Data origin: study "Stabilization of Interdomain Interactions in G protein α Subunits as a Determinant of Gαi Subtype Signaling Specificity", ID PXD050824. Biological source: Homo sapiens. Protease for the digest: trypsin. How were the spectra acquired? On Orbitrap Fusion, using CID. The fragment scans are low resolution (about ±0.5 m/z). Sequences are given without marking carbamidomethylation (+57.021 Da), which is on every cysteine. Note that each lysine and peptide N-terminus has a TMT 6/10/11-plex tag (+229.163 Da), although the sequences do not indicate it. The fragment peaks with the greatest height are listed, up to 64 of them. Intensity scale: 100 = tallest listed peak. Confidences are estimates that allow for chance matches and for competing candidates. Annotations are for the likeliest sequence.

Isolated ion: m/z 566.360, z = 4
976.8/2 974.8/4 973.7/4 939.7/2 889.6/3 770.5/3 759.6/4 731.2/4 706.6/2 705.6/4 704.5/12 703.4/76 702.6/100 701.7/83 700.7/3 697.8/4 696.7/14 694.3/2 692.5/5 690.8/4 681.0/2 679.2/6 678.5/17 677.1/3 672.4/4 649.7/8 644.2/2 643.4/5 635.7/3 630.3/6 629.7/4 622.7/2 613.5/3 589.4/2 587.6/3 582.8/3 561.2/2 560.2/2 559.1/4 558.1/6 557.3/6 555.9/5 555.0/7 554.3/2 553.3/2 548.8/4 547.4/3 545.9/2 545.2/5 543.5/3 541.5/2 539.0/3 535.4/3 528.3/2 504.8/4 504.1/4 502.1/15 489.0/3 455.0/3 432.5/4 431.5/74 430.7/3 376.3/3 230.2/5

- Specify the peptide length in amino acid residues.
  It contains 13 residues.

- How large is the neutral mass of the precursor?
  2261.411 Da, the result of (m/z minus 1.00728) times 4.

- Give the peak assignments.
  431.5  y4^2
502.1  y8^3
630.3  b4
701.7  b9^2
759.6  b5

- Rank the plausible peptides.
  SSLLEKGLDGAKK, confident

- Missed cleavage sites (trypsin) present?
  2, after K6 and K12.

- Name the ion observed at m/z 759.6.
  That's b5 at m/z 759.6, in other words the first 5 residues (SSLLE), charge 1+.